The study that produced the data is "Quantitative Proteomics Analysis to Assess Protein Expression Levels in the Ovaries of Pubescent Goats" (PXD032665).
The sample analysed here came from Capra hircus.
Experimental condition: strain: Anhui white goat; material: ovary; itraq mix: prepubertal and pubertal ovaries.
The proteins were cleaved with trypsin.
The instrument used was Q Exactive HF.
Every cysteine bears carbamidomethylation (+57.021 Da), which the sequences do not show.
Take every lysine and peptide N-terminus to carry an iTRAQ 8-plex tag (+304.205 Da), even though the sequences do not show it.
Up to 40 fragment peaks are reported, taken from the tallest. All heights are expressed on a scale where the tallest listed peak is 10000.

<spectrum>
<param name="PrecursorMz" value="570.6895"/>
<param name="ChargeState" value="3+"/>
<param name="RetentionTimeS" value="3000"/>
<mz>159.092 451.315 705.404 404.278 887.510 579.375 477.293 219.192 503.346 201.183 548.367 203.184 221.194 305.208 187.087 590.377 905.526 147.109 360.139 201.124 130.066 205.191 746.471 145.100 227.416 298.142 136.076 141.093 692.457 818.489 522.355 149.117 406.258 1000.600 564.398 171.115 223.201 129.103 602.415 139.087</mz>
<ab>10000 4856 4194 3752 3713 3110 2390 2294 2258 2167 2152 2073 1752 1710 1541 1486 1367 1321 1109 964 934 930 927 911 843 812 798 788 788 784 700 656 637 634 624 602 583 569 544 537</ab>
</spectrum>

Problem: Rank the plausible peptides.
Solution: {"TAIDLSLLGAK": 0.99}

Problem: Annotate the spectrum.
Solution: intact tag (305.208) | b1 (406.258) | y1 (451.315) | b2 (477.293) | y2 (522.355) | y3 (579.375) | b3 (590.377) | y4 (692.457) | b4 (705.404) | b5 (818.489) | b6-H2O (887.510) | b6 (905.526) | b7-H2O (1000.600)

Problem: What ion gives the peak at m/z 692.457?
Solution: m/z 692.457 is due to y4, that is, the last 4 residues (LGAK), charge 1+.

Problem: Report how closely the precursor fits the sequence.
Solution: m/z calculated: 570.6922. Resulting error: -4.8 ppm.